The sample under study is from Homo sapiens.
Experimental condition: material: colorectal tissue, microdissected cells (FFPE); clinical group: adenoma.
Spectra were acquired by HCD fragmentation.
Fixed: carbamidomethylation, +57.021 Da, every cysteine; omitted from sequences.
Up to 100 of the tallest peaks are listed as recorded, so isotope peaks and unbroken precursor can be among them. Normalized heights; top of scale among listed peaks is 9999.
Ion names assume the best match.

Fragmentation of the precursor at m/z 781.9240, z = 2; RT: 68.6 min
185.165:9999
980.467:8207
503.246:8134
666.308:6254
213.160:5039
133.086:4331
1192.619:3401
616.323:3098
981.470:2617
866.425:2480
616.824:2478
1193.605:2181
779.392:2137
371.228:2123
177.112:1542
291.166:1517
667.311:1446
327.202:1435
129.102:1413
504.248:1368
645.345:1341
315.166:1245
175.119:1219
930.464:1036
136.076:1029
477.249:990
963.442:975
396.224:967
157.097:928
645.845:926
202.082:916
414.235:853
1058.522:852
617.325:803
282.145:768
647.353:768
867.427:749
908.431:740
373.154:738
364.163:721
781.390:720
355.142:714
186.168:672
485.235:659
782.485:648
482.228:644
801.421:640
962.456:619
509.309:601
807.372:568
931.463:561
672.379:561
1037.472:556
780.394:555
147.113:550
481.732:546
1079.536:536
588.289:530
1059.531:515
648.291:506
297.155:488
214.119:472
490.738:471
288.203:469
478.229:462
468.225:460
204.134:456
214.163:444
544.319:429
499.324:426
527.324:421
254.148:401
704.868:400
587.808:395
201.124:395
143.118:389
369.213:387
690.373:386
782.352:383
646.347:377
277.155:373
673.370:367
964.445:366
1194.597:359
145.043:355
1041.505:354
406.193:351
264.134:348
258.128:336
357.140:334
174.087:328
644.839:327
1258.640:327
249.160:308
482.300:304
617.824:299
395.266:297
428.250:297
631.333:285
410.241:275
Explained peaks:
- 129.102: y1-H2O
- 136.076: Imm-Y
- 143.118: Imm-K(ac)
- 147.113: y1
- 174.087: NS-CO internal
- 185.165: LV-CO internal
- 186.168: LV-CO internal iso1
- 201.124: b2
- 202.082: NS internal
- 213.160: LV internal
- 214.119: VN internal
- 214.163: LV internal iso1
- 249.160: LY-CO internal
- 277.155: LY internal
- 291.166: y3
- 297.155: NSL-H2O internal
- 315.166: NSL internal
- 327.202: LVN internal
- 357.140: PDGS internal
- 371.228: b3
- 406.193: y4
- 414.235: LVNS internal
- 478.229: NSLY internal
- 481.732: y9-H2O²⁺
- 482.228: y9-NH3²⁺
- 485.235: y5-H2O
- 490.738: y9²⁺
- 503.246: y5
- 504.248: y5 iso1
- 587.808: y11-H2O²⁺
- 666.308: y6
- 667.311: y6 iso1
- 779.392: y7
- 780.394: y7 iso1
- 866.425: y8
- 867.427: y8 iso1
- 962.456: y9-H2O
- 963.442: y9-NH3
- 964.445: y9-NH3 iso1
- 980.467: y9
- 981.470: y9 iso1
- 1079.536: y10
- 1192.619: y11
Candidate sequences:
  LSK[Acetyl]LVNSLYPDGSK, good
  [Acetyl]-LSKLVNSLYPDGSK, speculative
Modifications: acetylation on K3; Elemental formula: C70H115N17O23; Theoretical neutral mass: 1561.8352 Da; Error: -1.1 ppm; From protein: Transgelin (TAGLN, Q01995); Protein positions: 62-75